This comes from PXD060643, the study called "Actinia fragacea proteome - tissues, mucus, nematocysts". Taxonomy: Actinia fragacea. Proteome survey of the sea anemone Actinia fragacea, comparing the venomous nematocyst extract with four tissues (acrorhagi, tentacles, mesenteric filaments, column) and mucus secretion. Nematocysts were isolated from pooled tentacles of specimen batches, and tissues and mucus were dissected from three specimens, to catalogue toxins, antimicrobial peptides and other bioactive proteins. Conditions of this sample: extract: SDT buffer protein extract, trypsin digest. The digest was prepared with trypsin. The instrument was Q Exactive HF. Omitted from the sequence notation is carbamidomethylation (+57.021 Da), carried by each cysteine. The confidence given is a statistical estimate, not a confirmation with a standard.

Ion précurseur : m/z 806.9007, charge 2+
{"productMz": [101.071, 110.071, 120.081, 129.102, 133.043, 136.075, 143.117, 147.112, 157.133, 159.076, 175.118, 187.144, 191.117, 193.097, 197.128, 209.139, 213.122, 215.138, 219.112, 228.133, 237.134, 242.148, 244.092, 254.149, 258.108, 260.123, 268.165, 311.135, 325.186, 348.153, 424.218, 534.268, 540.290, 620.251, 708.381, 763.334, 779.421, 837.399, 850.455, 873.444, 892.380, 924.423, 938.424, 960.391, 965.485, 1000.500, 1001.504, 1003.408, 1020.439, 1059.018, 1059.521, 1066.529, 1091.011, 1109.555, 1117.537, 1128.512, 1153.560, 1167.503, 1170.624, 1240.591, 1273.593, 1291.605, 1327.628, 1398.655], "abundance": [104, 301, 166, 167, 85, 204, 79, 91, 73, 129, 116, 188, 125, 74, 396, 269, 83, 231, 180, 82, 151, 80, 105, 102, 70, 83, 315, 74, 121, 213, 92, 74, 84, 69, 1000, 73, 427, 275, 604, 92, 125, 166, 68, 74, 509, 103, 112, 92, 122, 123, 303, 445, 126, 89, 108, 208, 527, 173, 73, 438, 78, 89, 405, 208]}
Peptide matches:
  ITASSSTDAAPAFFAR [99%]
Formula: C71H109N19O24 | Matched intensity: 56% | Bonds covered: 11 of 15 | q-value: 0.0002 | Precursor neutral mass: 1611.787 Da | Order not fixed by the main ion series: I1-T2, P11-A12, F13-A15
Labelled peaks: y6 at 708.381 | y8 at 850.455 | y11 at 1153.560 | y9 at 965.485 | y10 at 1066.529 | y12 at 1240.591 | y7 at 779.421 | y13 at 1327.628 | b2-H2O at 197.128 | b3-H2O at 268.165 | b2 at 215.138 | y14 at 1398.655 | a2 at 187.144 | internal AF at 219.112 | Imm-F at 120.081 | internal AS at 159.076 | internal AF-CO at 191.117 | y1 at 175.118 | y4 at 540.290 | internal TAS at 260.123 | internal PAFFA at 534.268 | internal DAA at 258.108